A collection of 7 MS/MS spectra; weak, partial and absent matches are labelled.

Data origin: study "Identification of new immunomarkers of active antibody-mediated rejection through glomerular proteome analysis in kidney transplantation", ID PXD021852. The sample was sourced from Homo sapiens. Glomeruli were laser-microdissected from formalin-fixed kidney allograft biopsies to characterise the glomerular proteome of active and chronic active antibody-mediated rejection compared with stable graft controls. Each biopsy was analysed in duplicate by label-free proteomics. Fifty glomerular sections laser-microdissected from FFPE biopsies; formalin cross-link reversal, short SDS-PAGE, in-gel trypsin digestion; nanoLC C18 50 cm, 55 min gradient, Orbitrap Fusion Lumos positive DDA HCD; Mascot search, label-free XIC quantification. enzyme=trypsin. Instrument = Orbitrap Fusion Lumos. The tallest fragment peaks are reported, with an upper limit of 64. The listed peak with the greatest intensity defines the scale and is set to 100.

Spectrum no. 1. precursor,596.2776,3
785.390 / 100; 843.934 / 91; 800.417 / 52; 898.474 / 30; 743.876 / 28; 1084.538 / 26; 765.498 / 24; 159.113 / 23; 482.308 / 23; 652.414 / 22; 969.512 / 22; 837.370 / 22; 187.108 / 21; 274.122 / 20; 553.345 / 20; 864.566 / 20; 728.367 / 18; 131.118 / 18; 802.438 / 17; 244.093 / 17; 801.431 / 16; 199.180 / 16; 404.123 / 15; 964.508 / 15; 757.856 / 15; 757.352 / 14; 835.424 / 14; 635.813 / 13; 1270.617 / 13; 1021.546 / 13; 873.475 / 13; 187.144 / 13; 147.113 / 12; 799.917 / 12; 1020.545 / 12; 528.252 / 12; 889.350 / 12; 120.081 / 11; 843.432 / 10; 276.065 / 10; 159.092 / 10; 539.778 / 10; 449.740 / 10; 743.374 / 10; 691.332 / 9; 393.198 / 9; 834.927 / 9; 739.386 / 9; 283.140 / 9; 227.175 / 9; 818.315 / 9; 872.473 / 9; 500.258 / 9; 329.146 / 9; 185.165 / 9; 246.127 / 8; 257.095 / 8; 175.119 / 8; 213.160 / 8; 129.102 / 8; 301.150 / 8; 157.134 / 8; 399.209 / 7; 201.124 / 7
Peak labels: y1 +R = 175.12, y3 +HS = 399.21, y4 +T = 500.26, y6 +S[Formyl]L = 728.37, y7 +G = 785.39, y7++ = 393.20, y8 +L = 898.47, y8++ = 449.74, y9 +A = 969.51, y10 +D = 1084.54, y11 +W = 1270.62, y11++ = 635.81, y13++ +DQ = 757.35, y14++ +C[Carbamidomethyl] = 837.37, b2 +IC[Carbamidomethyl] = 274.12, b6 = 818.32, b7 +A = 889.35, y12-NH3++ = 691.33, a2 = 246.13, internal-C[Carbamidomethyl]DQ = 404.12, imm W = 159.09, y13++ M+1 = 757.86
Candidate: IC[Carbamidomethyl]DQWDALGS[Formyl]LTHSR
P(correct): 45%
Lower-ranked matches: IC[Carbamidomethyl]DQWDALGSLT[Formyl]HSR 40%; something else 15%
Localization is not certain.

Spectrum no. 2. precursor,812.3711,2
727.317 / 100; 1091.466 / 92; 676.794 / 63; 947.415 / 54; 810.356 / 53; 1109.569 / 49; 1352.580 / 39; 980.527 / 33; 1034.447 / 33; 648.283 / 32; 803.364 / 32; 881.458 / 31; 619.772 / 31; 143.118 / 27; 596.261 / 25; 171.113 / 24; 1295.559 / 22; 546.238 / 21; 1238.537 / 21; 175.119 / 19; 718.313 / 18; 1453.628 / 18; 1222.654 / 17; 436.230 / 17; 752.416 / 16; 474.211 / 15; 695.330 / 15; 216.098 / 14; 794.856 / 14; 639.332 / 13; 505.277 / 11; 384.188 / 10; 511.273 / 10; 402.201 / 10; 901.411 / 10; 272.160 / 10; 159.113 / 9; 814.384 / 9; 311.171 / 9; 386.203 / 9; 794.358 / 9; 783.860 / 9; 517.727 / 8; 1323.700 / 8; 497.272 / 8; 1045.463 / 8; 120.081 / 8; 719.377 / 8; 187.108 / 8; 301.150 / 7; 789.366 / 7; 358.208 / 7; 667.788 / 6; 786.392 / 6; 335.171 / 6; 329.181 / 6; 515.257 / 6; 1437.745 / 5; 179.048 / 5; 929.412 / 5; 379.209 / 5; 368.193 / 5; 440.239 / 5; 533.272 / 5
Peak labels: y1 +R = 175.12, y3 +GF = 379.21, y4 +G = 436.23, y5 +C[Carbamidomethyl] = 596.26, y6 +V = 695.33, y7 +S[Formyl] = 810.36, y8 +H = 947.42, y8++ = 474.21, y9 +S = 1034.45, y9++ = 517.73, y10 +G = 1091.47, y10++ = 546.24, y11 +F = 1238.54, y11++ = 619.77, y12 +G = 1295.56, y12++ = 648.28, y13 +G = 1352.58, y13++ = 676.79, y14 +T = 1453.63, y14++ = 727.32, y15++ +L = 783.86, b2 +GL = 171.11, b3 +T = 272.16, b4 +G = 329.18, b5 +G = 386.20, b6 +F = 533.27, b9 +GSH = 814.38, b10 +S[Formyl] = 929.41, y13-H2O++ = 667.79, y14-H2O++ = 718.31, b4-H2O = 311.17, b5-H2O = 368.19, b6-H2O = 515.26, a2 = 143.12, a5 = 358.21, a6 = 505.28, a9 = 786.39, a10 = 901.41, precursor-H2O++ = 803.36, internal-TGG = 216.10, imm F = 120.08
Candidate: GLTGGFGSHS[Formyl]VC[Carbamidomethyl]GGFR
P(correct): 90%
Explained intensity: 76%

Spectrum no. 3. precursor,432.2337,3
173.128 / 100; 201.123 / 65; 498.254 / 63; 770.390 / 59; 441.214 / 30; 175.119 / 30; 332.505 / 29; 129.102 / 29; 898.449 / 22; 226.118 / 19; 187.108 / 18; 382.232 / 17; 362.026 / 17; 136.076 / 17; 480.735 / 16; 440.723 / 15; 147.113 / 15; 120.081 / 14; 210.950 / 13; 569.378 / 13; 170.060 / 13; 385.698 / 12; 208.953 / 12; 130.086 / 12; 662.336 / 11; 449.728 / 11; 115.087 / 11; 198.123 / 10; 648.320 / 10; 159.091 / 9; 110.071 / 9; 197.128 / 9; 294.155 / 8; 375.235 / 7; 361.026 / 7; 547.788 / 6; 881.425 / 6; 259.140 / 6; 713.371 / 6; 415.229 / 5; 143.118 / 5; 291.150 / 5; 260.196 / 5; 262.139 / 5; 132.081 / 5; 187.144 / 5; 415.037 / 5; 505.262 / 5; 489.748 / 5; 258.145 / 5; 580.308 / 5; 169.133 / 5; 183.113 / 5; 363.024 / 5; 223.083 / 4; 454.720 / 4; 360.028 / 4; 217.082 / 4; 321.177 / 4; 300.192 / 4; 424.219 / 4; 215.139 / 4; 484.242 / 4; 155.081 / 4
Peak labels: y1 +R = 175.12, y3 +SL = 375.24, y6 +GSH[Carbamidomethyl] = 713.37, y7 +G = 770.39, y7++ = 385.70, y8 +Q = 898.45, y8++ = 449.73, y9++ +P = 498.25, y9+++ = 332.51, y10++ +V = 547.79, b2 +SI = 201.12, b3 +V = 300.19, y8-NH3 = 881.43, y8-H2O++ = 440.72, y8-NH3++ = 441.21, b2-H2O = 183.11, a2 = 173.13, internal-VP-CO = 169.13, internal-VP = 197.13, internal-PQ-CO = 198.12, internal-PQ = 226.12, imm H = 110.07
Candidate: SIVPQGGSH[Carbamidomethyl]SLR
P(correct): 70%
Lower-ranked matches: something else 30%

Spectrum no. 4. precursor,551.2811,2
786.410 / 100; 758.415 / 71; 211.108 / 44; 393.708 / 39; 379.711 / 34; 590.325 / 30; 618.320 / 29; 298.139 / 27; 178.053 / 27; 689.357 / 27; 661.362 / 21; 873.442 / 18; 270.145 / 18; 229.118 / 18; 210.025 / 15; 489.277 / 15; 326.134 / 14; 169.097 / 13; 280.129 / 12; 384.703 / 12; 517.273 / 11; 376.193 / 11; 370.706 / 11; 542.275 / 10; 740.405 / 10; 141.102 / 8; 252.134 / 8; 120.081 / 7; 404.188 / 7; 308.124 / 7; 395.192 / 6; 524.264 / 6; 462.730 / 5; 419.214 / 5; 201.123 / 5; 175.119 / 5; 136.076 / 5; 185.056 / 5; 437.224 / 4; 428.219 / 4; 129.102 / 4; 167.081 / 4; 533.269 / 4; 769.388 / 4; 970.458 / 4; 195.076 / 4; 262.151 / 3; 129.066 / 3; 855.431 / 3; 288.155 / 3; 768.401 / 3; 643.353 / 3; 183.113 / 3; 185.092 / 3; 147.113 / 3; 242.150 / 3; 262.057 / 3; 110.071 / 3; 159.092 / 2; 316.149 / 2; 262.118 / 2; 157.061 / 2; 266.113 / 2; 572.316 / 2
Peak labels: y1 +K = 147.11, y6 = 689.36, y7 +P = 786.41, y7++ = 393.71, y8 +S = 873.44, y8++ = 437.22, b2 +LD = 229.12, b3 +S = 316.15, y1-H2O = 129.10, y7-H2O = 768.40, y7-NH3 = 769.39, y7-H2O++ = 384.70, y8-H2O = 855.43, y9-H2O = 970.46, b2-H2O = 211.11, b3-H2O = 298.14, b4-H2O = 395.19, a2 = 201.12, a3 = 288.16, precursor-H2O++ = 542.28, internal-SP-H2O = 167.08, internal-SP = 185.09
Candidate: LDSPSRSPS[Formyl]K
P(correct): 15%
Lower-ranked matches: LDSPSRS[Formyl]PSK 15%; LDSPS[Formyl]RSPSK 10%; something else 60%
Localization is not certain.

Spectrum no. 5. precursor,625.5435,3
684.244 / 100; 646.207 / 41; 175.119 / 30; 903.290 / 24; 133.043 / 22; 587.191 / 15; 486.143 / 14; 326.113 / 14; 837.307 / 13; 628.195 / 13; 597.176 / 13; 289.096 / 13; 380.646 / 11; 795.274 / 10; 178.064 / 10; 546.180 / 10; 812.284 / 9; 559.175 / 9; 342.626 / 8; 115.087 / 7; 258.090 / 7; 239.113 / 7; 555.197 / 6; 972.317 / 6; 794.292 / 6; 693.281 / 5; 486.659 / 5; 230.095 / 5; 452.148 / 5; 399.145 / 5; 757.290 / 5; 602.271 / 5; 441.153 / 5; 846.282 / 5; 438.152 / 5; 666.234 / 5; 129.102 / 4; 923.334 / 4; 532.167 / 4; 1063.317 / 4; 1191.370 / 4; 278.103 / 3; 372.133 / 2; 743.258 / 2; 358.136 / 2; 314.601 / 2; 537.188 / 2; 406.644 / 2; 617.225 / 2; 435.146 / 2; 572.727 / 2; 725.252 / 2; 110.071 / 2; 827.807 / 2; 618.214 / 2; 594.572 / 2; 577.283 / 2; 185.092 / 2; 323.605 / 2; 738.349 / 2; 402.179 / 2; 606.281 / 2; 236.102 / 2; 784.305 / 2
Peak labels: y1 +R = 175.12, y2 +C[Trioxidation] = 326.11, y3 +C[Carbamidomethyl] = 486.14, y4 +T = 587.19, y5 +P = 684.24, y5++ = 342.63, b2 +TH = 239.11, b3 +C[Carbamidomethyl] = 399.15, b4 +C[Carbamidomethyl] = 559.18, b5 +S = 646.21, b5++ = 323.61, b6 +P = 743.26, b6++ = 372.13, b7 +C[Carbamidomethyl] = 903.29, b7++ = 452.15, b8 +C[Carbamidomethyl] = 1063.32, b8++ = 532.17, b9 +Q = 1191.37, y5-H2O = 666.23, y6-H2O = 794.29, y6-NH3 = 795.27, b5-H2O = 628.20, b5-H2O++ = 314.60, b6-H2O = 725.25, a5 = 618.21, internal-SP = 185.09, internal-PC[Carbamidomethyl]-CO = 230.10, internal-PC[Carbamidomethyl] = 258.09, internal-C[Carbamidomethyl]Q = 289.10, internal-PC[Carbamidomethyl]C[Carbamidomethyl]Q = 546.18, imm H = 110.07, imm C(cam) = 133.04
Candidate: THC[Carbamidomethyl]C[Carbamidomethyl]SPC[Carbamidomethyl]C[Carbamidomethyl]QPTC[Carbamidomethyl]C[Trioxidation]R
P(correct): 90%
Explained intensity: 72%

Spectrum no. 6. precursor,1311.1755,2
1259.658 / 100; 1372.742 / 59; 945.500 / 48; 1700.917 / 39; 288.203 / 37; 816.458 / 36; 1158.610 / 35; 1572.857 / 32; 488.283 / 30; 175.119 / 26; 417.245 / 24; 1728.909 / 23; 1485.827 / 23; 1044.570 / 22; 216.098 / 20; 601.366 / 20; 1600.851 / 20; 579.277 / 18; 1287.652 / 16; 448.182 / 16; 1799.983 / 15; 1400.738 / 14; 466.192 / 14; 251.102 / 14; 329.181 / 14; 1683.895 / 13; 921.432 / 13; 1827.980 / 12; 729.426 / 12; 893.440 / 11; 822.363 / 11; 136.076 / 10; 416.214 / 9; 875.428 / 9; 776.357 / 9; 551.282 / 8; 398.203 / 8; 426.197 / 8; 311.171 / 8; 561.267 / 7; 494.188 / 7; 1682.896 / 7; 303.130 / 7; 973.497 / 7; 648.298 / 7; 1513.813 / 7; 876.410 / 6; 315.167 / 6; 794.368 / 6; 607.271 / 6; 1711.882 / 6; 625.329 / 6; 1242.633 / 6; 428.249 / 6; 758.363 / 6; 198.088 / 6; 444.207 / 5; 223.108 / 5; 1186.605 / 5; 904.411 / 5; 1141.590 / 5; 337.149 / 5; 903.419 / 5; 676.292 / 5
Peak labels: y1 +R = 175.12, y2 +I = 288.20, y3 +E = 417.25, y4 +A = 488.28, y5 +L = 601.37, y6 +Q = 729.43, y7 +S = 816.46, y8 +E = 945.50, y9 +V = 1044.57, y10 +N = 1158.61, y11 +T = 1259.66, y12 +I = 1372.74, y13 +L = 1485.83, y14 +S[Formyl] = 1600.85, y15 +Q = 1728.91, y16 +V = 1827.98, b2 +YS = 251.10, b4 +SQ = 466.19, b5 +L = 579.28, b7 +SQ = 794.37, b8 +V = 893.44, y10-NH3 = 1141.59, y11-NH3 = 1242.63, y15-NH3 = 1711.88, b4-H2O = 448.18, b5-H2O = 561.27, b6-H2O = 648.30, b7-H2O = 776.36, b8-H2O = 875.43, b8-NH3 = 876.41, a2 = 223.11, a5 = 551.28, internal-SQ-H2O = 198.09, internal-SQ = 216.10, internal-SSQ = 303.13, internal-SQL-H2O = 311.17, internal-SQV = 315.17, internal-SQL = 329.18, internal-SSQL = 416.21, internal-LSQV = 428.25, internal-TNVE = 444.21, imm Y = 136.08
Candidate: YSSQLSQVQS[Formyl]LITNVESQLAEIR
P(correct): 60%
Lower-ranked matches: YSSQLS[Formyl]QVQSLITNVESQLAEIR 20%; something else 20%
Localization is not certain.

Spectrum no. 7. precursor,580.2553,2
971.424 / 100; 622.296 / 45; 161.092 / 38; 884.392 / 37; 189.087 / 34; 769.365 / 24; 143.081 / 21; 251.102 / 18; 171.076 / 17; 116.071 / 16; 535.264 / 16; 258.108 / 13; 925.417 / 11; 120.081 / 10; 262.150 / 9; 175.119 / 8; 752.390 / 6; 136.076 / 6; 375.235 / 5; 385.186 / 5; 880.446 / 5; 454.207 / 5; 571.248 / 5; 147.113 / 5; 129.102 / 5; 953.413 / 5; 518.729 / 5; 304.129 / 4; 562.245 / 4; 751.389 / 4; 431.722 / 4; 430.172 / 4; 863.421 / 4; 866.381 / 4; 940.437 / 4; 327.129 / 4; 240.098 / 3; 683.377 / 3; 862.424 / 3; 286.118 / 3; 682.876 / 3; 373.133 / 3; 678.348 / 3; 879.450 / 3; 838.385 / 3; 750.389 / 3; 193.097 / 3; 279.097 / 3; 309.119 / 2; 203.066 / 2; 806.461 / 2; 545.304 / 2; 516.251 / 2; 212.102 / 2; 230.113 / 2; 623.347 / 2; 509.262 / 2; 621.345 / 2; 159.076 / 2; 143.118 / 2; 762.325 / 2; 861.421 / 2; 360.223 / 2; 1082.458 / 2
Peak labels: y1 +R = 175.12, y2 +S = 262.15, y3 +L = 375.24, y4 +C[Carbamidomethyl] = 535.26, y5 +S = 622.30, y6 +F = 769.37, y6++ = 385.19, y7 +S[Formyl] = 884.39, y8 +S = 971.42, b2 +ST = 189.09, y7-H2O = 866.38, y8-H2O = 953.41, b2-H2O = 171.08, b3-H2O = 258.11, b4-H2O = 373.13, a2 = 161.09, precursor-H2O++ = 571.25, internal-SS[Formyl] = 203.07, imm F = 120.08
Candidate: STSS[Formyl]FSC[Carbamidomethyl]LSR
P(correct): 90%
Explained intensity: 66%